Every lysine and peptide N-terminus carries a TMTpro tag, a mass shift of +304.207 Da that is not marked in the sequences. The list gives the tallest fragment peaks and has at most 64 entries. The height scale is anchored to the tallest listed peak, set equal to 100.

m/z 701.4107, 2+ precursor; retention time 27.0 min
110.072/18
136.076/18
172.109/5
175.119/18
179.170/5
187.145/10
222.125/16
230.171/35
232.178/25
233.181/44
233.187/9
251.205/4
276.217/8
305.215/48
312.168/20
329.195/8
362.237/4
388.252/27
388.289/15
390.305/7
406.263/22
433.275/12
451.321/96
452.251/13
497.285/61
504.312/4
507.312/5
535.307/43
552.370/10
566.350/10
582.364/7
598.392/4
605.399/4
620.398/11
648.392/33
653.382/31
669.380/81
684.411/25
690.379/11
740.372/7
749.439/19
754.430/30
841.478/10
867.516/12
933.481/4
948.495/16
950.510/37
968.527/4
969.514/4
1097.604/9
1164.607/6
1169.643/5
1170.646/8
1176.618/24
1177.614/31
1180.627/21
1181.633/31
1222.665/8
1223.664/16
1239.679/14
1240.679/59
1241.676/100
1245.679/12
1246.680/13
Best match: TELTSDK (prob. 99%)
Formula: C48[13C]14H106N10[15N]4O21 | Calculated mass: 1400.8008 Da | Precursor mass error: +4.3 ppm | Bonds covered: 6 of 6 | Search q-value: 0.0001 | From protein: Syndecan-2 (Sdc2, P43407) | Location: 22-28 | Precursor neutral mass: 1400.807 Da
Interpreted peaks: y1 (451.321) | tag ion (305.215) | b2 (535.307) | b3 (648.392) | y3 (653.382) | y4 (754.430) | b1 (406.263) | b4 (749.439) | y5 (867.516) | a3 (620.398) | y2 (566.350) | a2 (507.312) | b6-18 (933.481)

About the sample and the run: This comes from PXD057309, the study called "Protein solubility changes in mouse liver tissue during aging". The sample under study is from Mus musculus. Conditions of this sample: run type: fraction series; material: liver; fraction: 31. The digesting enzyme was trypsin. For these measurements the instrument was Orbitrap Exploris 480 and fragmentation was done by HCD.